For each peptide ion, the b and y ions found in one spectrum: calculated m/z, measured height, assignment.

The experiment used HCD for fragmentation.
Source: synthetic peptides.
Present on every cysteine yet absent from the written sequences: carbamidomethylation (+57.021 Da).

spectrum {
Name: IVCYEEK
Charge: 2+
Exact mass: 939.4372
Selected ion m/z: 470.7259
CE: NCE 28
147.113 0.030 <y1>
213.160 0.230 <b2>
276.155 0.080 <y2>
364.650 0.050 <y5++>
373.190 0.030 <b3>
405.198 0.050 <y3>
414.184 0.040 <y6++>
568.261 0.120 <y4>
728.292 1.000 <y5>
827.360 0.360 <y6>
}

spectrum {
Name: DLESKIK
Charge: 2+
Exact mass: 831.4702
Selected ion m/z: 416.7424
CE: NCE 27
147.113 0.086 <y1>
229.118 0.300 <b2>
260.197 0.071 <y2>
302.687 0.014 <y5++>
358.161 0.043 <b3>
359.229 0.157 <y6++>
388.292 0.043 <y3>
445.193 0.014 <b4>
475.324 0.371 <y4>
604.366 1.000 <y5>
686.372 0.029 <b6>
717.451 0.014 <y6>
}

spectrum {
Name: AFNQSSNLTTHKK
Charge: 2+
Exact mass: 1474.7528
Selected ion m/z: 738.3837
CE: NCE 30
147.113 0.143 <y1>
219.113 0.314 <b2>
275.208 0.171 <y2>
333.156 0.171 <b3>
412.267 0.143 <y3>
461.214 0.057 <b4>
513.314 0.171 <y4>
572.309 0.086 <y10++>
614.362 0.257 <y5>
629.331 0.886 <y11++>
702.865 0.229 <y12++>
727.446 0.086 <y6>
841.489 0.200 <y7>
862.405 0.057 <b8>
928.521 0.457 <y8>
1015.553 1.000 <y9>
1143.612 0.286 <y10>
1257.655 0.200 <y11>
}

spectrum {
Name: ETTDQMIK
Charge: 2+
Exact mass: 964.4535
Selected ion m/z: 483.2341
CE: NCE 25
147.113 1.000 <y1>
231.098 0.150 <b2>
260.197 0.330 <y2>
368.189 0.400 <y6++>
391.237 0.270 <y3>
418.713 0.070 <y7++>
519.296 0.320 <y4>
634.323 0.630 <y5>
735.371 0.910 <y6>
836.418 0.080 <y7>
}